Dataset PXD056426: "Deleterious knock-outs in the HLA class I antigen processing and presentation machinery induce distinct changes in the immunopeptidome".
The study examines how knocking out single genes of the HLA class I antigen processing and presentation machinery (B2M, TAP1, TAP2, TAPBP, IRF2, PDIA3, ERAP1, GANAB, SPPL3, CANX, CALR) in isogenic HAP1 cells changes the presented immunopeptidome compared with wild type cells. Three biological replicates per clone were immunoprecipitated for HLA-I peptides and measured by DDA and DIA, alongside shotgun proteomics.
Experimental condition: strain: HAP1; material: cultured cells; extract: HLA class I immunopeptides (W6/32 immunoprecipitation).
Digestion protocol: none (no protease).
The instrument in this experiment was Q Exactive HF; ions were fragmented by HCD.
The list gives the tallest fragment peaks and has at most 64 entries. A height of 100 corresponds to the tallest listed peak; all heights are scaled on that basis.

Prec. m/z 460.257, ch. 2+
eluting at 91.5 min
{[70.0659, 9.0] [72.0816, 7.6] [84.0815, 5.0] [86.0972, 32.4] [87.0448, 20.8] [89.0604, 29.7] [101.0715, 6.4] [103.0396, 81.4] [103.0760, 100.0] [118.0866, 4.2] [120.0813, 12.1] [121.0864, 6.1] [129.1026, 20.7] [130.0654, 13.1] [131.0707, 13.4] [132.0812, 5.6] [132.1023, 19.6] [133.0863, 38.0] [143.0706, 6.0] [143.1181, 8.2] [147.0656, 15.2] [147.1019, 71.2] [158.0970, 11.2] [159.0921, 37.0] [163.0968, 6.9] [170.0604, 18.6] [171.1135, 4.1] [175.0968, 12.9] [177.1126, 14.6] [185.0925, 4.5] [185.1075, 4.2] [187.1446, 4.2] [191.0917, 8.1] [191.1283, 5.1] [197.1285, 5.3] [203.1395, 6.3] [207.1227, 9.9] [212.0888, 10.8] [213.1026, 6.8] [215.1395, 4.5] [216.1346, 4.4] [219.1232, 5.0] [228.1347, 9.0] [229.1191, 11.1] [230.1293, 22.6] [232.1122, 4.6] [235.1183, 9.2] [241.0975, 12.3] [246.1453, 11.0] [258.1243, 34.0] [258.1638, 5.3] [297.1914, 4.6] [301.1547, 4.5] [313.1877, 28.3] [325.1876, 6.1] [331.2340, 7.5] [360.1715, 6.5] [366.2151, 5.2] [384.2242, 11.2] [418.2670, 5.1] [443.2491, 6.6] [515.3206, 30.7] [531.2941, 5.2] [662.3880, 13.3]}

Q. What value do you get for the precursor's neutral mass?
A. First m/z − 1.00728, then × 2: 918.499 Da.

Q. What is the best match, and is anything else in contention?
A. WAFPSKAL (very strong)

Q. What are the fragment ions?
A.
y1 +L: 132.1023
y2 +A: 203.1395
y3 +K: 331.2340
y4 +S: 418.2670
y5 +P: 515.3206
y5 2+: 258.1638
y6 +F: 662.3880
b2 +WA: 258.1243
a2: 230.1293
internal-PSK: 313.1877
internal-PSKA: 384.2242
Imm-P: 70.0659
Imm-K-NH3: 84.0815
Imm-L/I: 86.0972
Imm-F: 120.0813
Imm-W: 159.0921

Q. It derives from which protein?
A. Meiotic nuclear division protein 1 homolog (MND1, Q9BWT6), residues 72 to 79.

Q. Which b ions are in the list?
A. b2.

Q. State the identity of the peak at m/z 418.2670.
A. The peak at m/z 418.2670 comes from y4, that is, the last 4 residues (SKAL), charge 1+.

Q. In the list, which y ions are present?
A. y1, y2, y3, y4, y5 and y6.